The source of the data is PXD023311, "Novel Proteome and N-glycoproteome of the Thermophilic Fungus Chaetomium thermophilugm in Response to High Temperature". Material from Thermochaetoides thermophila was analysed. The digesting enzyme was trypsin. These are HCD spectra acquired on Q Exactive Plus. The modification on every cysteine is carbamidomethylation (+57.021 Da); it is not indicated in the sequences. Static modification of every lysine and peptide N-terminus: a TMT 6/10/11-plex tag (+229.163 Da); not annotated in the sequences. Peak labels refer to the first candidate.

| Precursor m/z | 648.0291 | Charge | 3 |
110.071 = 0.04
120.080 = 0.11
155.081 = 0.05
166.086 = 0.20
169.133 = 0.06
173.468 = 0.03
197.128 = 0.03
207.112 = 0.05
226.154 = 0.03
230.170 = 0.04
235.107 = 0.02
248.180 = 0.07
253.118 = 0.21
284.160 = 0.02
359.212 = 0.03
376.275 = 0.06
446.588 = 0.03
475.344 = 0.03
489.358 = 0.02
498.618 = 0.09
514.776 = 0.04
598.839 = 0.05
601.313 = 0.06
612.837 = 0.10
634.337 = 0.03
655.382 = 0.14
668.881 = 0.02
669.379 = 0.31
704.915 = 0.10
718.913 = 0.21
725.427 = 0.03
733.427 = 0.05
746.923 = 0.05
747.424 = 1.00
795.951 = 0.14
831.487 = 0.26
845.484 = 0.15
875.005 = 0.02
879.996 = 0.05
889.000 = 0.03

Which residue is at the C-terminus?
The residue is phenylalanine (F).

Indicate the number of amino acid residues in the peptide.
The peptide has 16 residues.

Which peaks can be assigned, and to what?
ion	m/z
b12^2+	747.42
b10^2+	669.38
y2	253.12
b11^2+	718.91
y1	166.09
b14^2+	845.48
b13^2+	795.95
F immonium	120.08
b9^2+	612.84
internal PV-28	169.13
internal GP	155.08
b15-18^2+	880.00
cleaved tag	230.17
b7^2+	514.78
H immonium	110.07
internal PV	197.13
b1	359.21
b4	634.34
b15^2+	889.00
y2-18	235.11
internal PVS	284.16

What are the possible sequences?
EAGFHTRPVLVGPVSF - 99%

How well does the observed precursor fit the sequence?
From the calculated m/z, 648.0298, an error of -1.1 ppm follows.

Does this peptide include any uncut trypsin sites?
There are none.

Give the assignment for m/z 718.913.
m/z 718.913 is due to b11^2+, that is, the first 11 residues (EAGFHTRPVLV), charge 2+.

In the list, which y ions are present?
y1 and y2.